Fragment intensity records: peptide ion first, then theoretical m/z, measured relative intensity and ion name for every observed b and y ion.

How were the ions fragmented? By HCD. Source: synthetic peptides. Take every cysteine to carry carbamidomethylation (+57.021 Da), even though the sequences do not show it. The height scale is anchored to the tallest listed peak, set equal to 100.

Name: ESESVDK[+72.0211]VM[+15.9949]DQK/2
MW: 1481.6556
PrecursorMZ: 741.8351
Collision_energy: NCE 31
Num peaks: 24
147.113 42 y1
217.082 34 b2
275.171 31 y2
346.124 9 b3
390.198 36 y3
418.713 1 y6^2
424.188 3 b7^2
433.157 11 b4
476.226 6 y7^2
525.760 2 y8^2
532.225 2 b5
537.234 51 y4
569.276 2 y9^2
633.798 2 y10^2
636.302 38 y5
836.418 28 y6
847.368 2 b7
946.436 2 b8
951.445 100 y7
1050.514 25 y8
1093.472 1 b9
1137.546 32 y9
1336.557 1 b11
1353.620 1 y11

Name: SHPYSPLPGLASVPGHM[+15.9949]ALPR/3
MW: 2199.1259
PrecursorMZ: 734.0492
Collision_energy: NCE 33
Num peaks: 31
175.119 18 y1
225.098 100 b2
272.172 13 y2
322.151 5 b3
370.697 5 y6^2
399.208 4 y7^2
440.222 4 b8^2
447.734 48 y8^2
456.293 5 y4
468.732 16 b9^2
525.274 8 b10^2
572.246 7 b5
709.882 22 y14^2
740.387 6 y6
782.383 48 b7
797.409 6 y7
814.951 7 y16^2
858.467 5 y17^2
894.461 90 y8
936.457 28 b9
988.525 8 y19^2
993.530 7 y9
1049.542 7 b10
1080.562 11 y10
1120.579 4 b11
1151.599 14 y11
1207.611 15 b12
1306.679 5 b13
1321.704 5 y13
1418.757 21 y14
1628.894 4 y16

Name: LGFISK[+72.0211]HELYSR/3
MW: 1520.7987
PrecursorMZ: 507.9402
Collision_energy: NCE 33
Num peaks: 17
171.113 18 b2
175.119 21 y1
262.151 13 y2
318.181 18 b3
402.704 38 y6^2
425.214 29 y3
502.762 25 y7^2
538.298 27 y4
546.278 66 y8^2
602.820 42 y9^2
667.341 64 y5
676.354 17 y10^2
704.865 64 y11^2
804.400 100 y6
1004.516 19 y7
1091.548 68 y8
1204.632 10 y9

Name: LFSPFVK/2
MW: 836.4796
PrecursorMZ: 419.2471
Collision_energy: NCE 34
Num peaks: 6
147.113 52 y1
245.655 5 y4^2
348.192 29 b3
393.250 26 y3
445.245 16 b4
490.302 100 y4